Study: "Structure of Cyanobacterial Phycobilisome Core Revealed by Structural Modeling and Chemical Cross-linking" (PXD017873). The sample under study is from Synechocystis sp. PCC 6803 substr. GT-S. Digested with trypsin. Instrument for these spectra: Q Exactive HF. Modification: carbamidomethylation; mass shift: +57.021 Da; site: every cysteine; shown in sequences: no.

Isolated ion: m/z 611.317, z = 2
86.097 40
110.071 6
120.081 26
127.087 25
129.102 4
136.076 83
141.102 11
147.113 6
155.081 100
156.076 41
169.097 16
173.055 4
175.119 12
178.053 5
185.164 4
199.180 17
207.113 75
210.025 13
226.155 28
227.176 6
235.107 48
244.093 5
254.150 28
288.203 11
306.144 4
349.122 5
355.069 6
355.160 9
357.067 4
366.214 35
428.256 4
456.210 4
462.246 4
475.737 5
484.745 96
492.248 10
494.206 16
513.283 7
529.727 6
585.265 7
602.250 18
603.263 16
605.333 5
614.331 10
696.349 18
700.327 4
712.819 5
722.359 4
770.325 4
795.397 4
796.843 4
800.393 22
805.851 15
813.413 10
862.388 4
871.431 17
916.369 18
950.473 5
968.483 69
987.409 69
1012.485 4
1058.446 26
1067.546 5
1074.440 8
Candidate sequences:
1. GPVPAGETFPIH, 0.99
Modified residues: none
Formula: C57H84N14O16
Explained intensity: 50%
Bonds covered: 8 of 11
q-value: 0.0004
Organism: Synechocystis sp.
Termini: one end was not made by the enzyme
What each peak is: b2 (155.081); y9^2+ (484.745); y9 (968.483); y1 (156.076); imm L/I (86.097); y3 (366.214); a3 (226.155); b3 (254.150); imm F (120.081); a2 (127.087); y7 (800.393); y8 (871.431); int. PA (169.097); int. PA-CO (141.102); y5 (614.331); int. PAGE (355.160); y4 (513.283); imm H (110.071); y9-H2O^2+ (475.737); y9-H2O (950.473); y10 (1067.546); int. PAGET (456.210)